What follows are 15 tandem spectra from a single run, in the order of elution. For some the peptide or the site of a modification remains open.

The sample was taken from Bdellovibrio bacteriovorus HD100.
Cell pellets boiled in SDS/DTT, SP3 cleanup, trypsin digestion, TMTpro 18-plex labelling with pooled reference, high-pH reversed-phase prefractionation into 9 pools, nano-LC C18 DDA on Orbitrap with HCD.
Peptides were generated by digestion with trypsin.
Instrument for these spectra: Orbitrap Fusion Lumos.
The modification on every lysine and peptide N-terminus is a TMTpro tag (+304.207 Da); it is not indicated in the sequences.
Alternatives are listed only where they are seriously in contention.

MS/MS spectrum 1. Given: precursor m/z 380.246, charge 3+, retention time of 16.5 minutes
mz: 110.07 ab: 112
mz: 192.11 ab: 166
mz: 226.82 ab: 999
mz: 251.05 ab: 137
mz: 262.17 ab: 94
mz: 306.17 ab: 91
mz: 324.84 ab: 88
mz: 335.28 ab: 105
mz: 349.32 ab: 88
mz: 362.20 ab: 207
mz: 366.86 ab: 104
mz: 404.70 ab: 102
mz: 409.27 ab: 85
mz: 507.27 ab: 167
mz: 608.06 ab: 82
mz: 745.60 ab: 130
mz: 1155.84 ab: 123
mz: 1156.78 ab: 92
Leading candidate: none found

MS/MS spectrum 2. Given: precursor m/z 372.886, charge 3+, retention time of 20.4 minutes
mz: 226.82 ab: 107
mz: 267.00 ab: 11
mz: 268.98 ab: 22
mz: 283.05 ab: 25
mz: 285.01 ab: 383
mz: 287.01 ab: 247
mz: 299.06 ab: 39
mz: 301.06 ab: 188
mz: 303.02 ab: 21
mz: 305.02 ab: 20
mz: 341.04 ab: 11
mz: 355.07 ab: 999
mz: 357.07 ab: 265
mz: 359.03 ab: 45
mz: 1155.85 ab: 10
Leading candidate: none found

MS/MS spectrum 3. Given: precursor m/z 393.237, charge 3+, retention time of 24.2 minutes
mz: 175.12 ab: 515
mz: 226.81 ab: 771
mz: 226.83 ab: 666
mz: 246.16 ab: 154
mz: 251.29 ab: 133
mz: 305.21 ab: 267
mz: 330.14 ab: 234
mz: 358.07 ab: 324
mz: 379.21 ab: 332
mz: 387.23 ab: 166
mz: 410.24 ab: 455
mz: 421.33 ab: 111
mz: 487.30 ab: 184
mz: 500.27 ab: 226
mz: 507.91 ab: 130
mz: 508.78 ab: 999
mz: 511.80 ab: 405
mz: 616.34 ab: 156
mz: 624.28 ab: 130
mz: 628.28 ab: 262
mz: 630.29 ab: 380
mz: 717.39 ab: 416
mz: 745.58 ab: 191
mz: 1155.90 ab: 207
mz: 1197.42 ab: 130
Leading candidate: RTEQIAR (prob. 98%)
Mods: only the fixed ones; Theoretical neutral mass: 1176.6900 Da
What each peak is: 175.12 is y(1), 246.16 is y(2), 305.21 is intact tag, 387.23 is p-H2O+++, 410.24 is b(4)++, 487.30 is y(4), 616.34 is y(5), 717.39 is y(6)

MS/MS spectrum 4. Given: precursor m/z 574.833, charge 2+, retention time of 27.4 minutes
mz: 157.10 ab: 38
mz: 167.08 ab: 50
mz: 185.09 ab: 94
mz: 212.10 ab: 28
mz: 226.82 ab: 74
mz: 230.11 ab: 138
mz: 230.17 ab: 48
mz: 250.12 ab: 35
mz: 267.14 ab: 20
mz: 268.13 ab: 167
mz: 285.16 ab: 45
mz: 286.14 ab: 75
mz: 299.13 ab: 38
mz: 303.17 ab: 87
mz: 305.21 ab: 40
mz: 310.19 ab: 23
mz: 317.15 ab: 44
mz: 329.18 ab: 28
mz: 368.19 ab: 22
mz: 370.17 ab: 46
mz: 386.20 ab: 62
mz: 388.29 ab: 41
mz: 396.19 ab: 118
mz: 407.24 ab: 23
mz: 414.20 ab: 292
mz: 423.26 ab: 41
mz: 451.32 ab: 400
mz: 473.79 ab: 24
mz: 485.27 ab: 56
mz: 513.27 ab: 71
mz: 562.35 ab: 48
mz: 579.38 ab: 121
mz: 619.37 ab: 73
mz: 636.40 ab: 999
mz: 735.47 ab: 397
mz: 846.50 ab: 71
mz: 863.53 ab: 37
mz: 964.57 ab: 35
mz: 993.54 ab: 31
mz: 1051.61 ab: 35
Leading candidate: no reliable match

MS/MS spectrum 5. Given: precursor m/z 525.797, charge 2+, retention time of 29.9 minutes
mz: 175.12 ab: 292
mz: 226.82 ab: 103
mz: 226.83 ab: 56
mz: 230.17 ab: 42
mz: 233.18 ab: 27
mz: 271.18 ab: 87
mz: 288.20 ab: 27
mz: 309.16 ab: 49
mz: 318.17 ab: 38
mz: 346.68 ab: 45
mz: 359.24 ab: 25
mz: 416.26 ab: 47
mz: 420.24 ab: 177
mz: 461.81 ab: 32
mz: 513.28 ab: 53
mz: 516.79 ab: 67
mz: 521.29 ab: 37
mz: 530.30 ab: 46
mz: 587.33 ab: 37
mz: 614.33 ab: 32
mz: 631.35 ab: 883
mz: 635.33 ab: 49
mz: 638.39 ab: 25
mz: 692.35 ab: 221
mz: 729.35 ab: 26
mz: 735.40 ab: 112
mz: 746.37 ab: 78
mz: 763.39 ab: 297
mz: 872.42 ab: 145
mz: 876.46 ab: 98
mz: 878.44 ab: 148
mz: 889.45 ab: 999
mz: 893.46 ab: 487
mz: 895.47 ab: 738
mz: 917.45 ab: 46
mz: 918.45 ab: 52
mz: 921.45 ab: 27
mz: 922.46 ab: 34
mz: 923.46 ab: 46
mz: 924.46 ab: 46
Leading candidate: DTNGALR (prob. 98%)
Mods: only the fixed ones; Theoretical neutral mass: 1049.5790 Da
What each peak is: 175.12 is y(1), 271.18 is y(2)-NH3, 288.20 is y(2), 359.24 is y(3), 416.26 is y(4), 420.24 is b(1), 513.28 is y(5)-NH3, 516.79 is p-H2O++, 521.29 is b(2), 530.30 is y(5), 614.33 is y(6)-NH3, 631.35 is y(6), 635.33 is b(3), 692.35 is b(4), 735.40 is a(5), 746.37 is b(5)-NH3, 763.39 is b(5)

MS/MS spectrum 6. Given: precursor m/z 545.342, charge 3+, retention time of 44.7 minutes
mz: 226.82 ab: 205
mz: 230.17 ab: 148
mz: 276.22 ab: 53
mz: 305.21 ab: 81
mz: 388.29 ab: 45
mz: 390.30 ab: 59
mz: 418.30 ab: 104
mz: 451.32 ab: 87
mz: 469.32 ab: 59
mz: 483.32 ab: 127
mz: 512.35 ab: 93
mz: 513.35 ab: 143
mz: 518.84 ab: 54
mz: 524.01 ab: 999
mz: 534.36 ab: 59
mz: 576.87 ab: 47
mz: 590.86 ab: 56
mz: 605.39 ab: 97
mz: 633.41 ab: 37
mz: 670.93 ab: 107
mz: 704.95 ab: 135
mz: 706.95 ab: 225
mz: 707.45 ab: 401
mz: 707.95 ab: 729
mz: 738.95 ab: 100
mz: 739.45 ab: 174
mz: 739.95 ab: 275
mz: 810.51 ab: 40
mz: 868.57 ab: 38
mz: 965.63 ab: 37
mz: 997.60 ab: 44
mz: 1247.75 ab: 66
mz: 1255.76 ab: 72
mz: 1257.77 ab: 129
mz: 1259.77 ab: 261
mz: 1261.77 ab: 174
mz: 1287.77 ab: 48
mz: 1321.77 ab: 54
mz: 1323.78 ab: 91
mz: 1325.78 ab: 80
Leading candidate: no peptide assigned

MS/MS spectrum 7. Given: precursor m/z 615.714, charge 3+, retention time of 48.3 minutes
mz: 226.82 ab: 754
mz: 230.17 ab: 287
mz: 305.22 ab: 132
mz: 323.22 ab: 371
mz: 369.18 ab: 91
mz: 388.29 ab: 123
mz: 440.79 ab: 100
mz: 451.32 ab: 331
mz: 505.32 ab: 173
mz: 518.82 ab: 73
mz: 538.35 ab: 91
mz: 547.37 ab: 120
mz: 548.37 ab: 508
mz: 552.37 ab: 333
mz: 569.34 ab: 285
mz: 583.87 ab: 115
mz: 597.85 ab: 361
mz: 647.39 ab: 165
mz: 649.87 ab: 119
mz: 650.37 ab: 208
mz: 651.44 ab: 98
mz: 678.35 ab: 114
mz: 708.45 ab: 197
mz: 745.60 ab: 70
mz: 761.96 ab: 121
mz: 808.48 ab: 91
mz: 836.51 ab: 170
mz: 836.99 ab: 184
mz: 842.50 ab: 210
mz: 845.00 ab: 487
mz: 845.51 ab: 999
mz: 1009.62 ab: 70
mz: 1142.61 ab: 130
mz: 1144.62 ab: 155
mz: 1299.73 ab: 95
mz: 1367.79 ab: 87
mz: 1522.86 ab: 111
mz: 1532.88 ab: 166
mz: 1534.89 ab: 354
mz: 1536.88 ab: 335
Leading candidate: AAYLLSLTGTVK (prob. 30%); else other (prob. 70%)
What each peak is: 305.22 is intact tag, 451.32 is y(1), 505.32 is y(7)++, 651.44 is y(3), 708.45 is y(4), 836.51 is b(5), 1009.62 is y(7)

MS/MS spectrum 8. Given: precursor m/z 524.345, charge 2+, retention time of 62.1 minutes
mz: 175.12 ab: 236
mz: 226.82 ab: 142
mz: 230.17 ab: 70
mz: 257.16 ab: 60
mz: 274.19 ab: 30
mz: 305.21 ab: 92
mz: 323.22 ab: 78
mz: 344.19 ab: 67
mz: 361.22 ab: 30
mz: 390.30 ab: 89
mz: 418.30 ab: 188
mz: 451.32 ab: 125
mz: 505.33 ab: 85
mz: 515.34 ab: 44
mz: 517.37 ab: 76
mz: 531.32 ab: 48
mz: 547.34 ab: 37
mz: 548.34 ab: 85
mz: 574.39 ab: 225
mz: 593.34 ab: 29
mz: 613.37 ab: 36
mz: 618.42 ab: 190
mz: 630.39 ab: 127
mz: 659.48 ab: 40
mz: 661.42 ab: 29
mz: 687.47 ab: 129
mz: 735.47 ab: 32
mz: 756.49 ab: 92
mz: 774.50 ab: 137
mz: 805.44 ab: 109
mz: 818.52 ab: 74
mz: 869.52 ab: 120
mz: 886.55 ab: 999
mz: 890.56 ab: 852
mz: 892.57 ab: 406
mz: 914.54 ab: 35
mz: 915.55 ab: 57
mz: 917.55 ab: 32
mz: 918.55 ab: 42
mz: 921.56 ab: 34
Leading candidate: IVGISVR (prob. 99%)
Mods: only the fixed ones; Theoretical neutral mass: 1046.6773 Da
What each peak is: 175.12 is y(1), 257.16 is y(2)-NH3, 274.19 is y(2), 305.21 is intact tag, 344.19 is y(3)-NH3, 361.22 is y(3), 390.30 is a(1), 418.30 is b(1), 515.34 is p-H2O++, 517.37 is b(2), 531.32 is y(5), 574.39 is b(3), 613.37 is y(6)-NH3, 630.39 is y(6), 659.48 is a(4), 687.47 is b(4), 756.49 is b(5)-H2O, 774.50 is b(5)

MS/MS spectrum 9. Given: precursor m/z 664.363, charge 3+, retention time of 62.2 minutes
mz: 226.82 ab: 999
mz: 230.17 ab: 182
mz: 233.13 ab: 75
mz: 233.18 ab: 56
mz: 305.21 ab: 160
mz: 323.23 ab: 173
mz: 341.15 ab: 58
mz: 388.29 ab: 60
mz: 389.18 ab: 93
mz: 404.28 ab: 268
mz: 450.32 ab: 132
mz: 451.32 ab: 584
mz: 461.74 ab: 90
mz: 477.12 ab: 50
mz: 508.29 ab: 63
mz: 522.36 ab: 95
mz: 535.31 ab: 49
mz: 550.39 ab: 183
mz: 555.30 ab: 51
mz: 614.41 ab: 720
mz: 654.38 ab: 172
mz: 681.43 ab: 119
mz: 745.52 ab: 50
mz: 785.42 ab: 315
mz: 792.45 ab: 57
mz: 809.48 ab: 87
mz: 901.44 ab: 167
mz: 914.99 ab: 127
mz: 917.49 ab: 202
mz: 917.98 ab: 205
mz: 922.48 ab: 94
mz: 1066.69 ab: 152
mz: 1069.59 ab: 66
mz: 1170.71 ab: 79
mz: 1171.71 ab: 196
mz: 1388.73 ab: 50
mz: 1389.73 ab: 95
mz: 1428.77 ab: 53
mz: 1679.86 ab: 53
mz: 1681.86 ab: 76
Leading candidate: SYVMHPYQMVK (prob. 99%)
Mods: only the fixed ones; Theoretical neutral mass: 1990.0666 Da
What each peak is: 305.21 is intact tag, 389.18 is internal PYQ, 451.32 is y(1), 461.74 is b(5)++, 535.31 is y(6)++, 550.39 is y(2), 555.30 is b(2), 654.38 is b(3), 681.43 is y(3), 785.42 is b(4), 792.45 is y(4)-NH3, 809.48 is y(4), 922.48 is b(5), 1069.59 is y(6)

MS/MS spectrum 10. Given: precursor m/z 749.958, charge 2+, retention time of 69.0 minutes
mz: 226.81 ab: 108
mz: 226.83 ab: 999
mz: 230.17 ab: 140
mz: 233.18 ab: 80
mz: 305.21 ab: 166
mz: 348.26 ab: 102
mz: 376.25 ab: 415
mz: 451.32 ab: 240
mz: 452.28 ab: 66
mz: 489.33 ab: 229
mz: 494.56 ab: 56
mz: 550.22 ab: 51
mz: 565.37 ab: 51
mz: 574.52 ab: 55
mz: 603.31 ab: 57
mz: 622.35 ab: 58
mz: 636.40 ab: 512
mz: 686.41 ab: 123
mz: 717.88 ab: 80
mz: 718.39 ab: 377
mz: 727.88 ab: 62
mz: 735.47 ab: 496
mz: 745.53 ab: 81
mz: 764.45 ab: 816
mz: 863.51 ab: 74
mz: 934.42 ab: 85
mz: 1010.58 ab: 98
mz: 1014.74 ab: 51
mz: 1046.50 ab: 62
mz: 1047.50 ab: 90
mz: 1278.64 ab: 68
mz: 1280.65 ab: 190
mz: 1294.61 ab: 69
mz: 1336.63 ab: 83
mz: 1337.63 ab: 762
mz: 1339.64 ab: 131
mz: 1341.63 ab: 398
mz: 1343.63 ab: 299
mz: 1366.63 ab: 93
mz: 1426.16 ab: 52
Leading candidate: AIFVPTDK (prob. 80%); else other (prob. 20%)
What each peak is: 305.21 is intact tag, 348.26 is a(1), 376.25 is b(1), 451.32 is y(1), 489.33 is b(2), 636.40 is b(3), 735.47 is b(4), 764.45 is y(4), 863.51 is y(5), 1010.58 is y(6)

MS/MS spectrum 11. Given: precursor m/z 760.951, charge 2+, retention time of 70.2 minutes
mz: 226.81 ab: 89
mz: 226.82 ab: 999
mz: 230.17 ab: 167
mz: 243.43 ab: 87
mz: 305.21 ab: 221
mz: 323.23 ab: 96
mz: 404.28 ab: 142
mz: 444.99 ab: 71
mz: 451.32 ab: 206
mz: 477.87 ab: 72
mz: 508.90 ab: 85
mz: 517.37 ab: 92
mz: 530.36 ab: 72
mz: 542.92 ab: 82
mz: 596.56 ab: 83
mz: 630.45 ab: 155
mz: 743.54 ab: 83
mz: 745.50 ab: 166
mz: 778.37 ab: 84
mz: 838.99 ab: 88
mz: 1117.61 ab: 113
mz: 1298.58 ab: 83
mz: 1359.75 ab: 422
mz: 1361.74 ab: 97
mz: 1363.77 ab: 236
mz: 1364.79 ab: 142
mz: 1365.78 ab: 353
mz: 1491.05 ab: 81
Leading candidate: VLLISGSEVGSR (prob. 80%); else other (prob. 20%)
What each peak is: 305.21 is intact tag, 404.28 is b(1), 517.37 is b(2), 630.45 is b(3), 743.54 is b(4), 778.37 is y(8), 1117.61 is y(11)

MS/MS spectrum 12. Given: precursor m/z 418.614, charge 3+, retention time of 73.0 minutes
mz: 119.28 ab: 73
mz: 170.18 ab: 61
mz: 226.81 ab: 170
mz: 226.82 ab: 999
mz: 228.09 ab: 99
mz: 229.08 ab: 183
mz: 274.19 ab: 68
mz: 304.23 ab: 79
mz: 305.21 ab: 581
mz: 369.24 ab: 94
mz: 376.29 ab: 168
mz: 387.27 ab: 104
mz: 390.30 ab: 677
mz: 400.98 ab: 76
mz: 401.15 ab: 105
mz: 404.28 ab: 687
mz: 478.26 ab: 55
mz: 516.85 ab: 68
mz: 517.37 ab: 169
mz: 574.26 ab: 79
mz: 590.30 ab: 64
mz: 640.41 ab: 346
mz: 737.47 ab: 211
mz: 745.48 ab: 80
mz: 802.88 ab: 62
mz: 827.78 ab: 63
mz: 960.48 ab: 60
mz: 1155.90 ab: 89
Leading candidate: unknown

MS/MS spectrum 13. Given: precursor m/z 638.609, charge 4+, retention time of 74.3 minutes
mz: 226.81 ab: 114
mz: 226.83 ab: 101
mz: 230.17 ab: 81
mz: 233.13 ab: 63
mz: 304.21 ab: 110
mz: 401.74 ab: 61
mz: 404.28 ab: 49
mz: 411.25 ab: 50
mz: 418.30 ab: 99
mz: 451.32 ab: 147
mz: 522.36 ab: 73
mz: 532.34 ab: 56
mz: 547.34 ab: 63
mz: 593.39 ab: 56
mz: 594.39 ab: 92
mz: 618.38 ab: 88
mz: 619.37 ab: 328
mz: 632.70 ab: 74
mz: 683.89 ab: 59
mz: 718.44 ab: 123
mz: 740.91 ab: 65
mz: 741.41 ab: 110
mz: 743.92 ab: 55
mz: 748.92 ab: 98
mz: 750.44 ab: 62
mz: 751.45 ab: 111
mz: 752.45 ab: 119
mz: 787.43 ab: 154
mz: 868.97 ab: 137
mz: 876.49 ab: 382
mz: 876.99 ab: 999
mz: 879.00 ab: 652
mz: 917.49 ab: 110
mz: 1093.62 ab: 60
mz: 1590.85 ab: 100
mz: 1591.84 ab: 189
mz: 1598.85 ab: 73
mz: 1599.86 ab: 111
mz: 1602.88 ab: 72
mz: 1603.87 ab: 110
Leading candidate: VTNVPYSGFNESVVFKR (prob. 90%)
Mods: only the fixed ones; Theoretical neutral mass: 2550.4092 Da
What each peak is: 304.21 is y(2)++, 404.28 is b(1), 619.37 is b(3), 718.44 is b(4), 743.92 is y(10)++, 787.43 is y(11)++, 868.97 is y(12)++, 917.49 is y(13)++

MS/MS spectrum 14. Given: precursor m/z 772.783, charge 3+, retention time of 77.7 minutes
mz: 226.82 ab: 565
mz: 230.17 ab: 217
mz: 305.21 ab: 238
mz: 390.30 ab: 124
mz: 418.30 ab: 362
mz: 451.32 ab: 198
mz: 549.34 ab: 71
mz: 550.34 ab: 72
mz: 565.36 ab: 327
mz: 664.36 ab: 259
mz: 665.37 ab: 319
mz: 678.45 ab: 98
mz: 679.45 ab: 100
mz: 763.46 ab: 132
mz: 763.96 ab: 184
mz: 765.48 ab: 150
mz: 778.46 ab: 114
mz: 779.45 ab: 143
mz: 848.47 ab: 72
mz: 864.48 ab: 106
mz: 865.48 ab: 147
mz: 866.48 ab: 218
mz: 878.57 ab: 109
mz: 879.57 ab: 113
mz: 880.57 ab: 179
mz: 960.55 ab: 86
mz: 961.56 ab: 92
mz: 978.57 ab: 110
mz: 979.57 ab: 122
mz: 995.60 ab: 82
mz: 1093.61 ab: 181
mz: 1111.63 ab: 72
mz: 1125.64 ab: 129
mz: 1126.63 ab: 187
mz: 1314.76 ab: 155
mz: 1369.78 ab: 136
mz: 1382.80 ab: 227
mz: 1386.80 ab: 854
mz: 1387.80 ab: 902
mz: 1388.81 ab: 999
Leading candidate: unknown
Part of the spectrum fits: LMDLSINK, 2+, precursor 771.46. Ions: 451.32 is y(1), 549.34 is b(2), 565.36 is y(2), 664.36 is b(3), 678.45 is y(3), 765.48 is y(4), 864.48 is b(5), 878.57 is y(5)

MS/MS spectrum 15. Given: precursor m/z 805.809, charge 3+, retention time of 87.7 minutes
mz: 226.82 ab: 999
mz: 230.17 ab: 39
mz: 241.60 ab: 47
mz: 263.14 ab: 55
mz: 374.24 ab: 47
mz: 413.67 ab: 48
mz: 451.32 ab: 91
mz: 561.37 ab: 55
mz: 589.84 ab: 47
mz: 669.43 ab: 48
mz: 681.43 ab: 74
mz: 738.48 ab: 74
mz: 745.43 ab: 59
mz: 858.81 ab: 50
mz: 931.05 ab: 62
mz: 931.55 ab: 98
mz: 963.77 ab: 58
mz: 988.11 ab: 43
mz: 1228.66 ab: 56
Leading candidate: no peptide assigned